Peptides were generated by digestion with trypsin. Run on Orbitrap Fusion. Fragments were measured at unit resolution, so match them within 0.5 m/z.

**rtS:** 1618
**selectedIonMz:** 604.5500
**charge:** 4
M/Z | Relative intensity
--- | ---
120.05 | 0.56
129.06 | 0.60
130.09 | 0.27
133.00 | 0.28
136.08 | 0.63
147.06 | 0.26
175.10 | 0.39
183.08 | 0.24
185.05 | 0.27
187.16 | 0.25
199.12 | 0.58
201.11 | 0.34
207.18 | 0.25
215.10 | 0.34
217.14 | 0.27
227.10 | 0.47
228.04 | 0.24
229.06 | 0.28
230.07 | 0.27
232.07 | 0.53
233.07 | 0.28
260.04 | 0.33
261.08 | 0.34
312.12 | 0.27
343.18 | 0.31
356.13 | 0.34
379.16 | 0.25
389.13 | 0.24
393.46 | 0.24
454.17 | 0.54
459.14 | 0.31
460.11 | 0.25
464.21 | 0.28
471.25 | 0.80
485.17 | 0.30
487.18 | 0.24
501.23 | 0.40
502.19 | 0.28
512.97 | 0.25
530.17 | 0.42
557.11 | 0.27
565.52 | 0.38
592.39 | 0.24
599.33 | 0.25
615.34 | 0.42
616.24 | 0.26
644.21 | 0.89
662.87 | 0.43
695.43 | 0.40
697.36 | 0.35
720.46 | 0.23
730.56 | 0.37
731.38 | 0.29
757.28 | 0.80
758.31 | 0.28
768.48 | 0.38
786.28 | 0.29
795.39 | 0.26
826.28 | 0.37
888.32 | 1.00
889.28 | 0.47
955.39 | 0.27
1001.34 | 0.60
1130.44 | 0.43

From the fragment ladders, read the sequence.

The precursor m/z of 604.5500 at charge 4+ translates to a neutral mass of 2414.171 Da.

The y-ion series, read from the C-terminus, with a start of 19.018 (water plus a proton):
y1 175.10: +156.08 = R
y2 312.12: +137.02 = H
y3 459.14: +147.02 = F
y4 530.17: +71.03 = A
y5 644.21: +114.04 = N
y6 757.28: +113.07 = L/I
y7 888.32: +131.04 = M
y8 1001.34: +113.02 = L/I
y9 1130.44: +129.10 = E
From the final y ion to the whole peptide (MH+): 1284.74 = a gap, not read here

b series from the N-terminal end, starting value H+ (1.007):
b? 343.18: +342.17 = possibly R + W
b? 471.25: +128.07 = K/Q
b? 697.36: +226.11 = possibly E + P, or L/I + L/I
b? 826.28: +128.92 = E
b? 955.39: +129.11 = E

From b 955.39, y 1130.44 and the neutral mass: 330.36 = a gap, not read here

Combined: (342.17 Da)(K/Q)(226.11 Da)EE(330.36 Da)ELMLNAFHR. These steps give only the mass of each gap. I and L are not distinguished.

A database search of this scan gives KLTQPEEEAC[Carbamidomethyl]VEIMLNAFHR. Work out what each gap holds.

- KLT: calculated 342.227, observed 342.17
- PE: calculated 226.095, observed 226.11
- AC[Carbamidomethyl]V: calculated 330.136, observed 330.36
Calculated mass 2414.172 Da; observed 2414.171 Da.

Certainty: high, 99%
Peak identities:
120.05	Imm-F
175.10	y1
312.12	y2
343.18	b3
379.16	y6++
454.17	b4-NH3
459.14	y3
471.25	b4
501.23	y8++
530.17	y4
615.34	y10++
644.21	y5
695.43	y11++
697.36	b6
730.56	y12++
757.28	y6
758.31	y6 isotope
786.28	y13-H2O++
795.39	y13++
826.28	b7
888.32	y7
889.28	y7 isotope
955.39	b8
1001.34	y8
1130.44	y9